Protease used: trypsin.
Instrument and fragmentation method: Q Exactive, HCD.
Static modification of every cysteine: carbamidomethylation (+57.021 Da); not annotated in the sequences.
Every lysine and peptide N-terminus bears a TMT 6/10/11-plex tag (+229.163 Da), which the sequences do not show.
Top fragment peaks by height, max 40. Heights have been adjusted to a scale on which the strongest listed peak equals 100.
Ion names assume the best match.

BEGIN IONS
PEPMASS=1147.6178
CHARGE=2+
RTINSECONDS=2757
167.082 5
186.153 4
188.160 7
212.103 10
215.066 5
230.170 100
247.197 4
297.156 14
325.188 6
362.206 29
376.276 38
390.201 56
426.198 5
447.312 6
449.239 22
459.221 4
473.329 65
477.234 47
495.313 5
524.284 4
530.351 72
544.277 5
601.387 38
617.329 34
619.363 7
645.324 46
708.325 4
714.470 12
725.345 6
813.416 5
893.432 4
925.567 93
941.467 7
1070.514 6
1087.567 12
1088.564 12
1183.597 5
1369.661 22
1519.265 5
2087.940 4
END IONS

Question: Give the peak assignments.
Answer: 230.170 [cleaved tag] | 925.567 [y7] | 530.351 [y3] | 473.329 [y2] | 390.201 [b1] | 477.234 [b2] | 645.324 [b4] | 376.276 [y1] | 601.387 [y4] | 617.329 [a4] | 362.206 [a1] | 1369.661 [b11] | 449.239 [a2] | 297.156 [int(PAQ)] | 714.470 [y5] | 212.103 [int(PN)] | 941.467 [b7] | 1070.514 [b8] | 325.188 [int(PNL)] | 1183.597 [b9] | 813.416 [b6] | 426.198 [int(PAQE)] | 459.221 [b2-H2O]

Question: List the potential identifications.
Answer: CSPAPAQELADPNLAGPK [99%]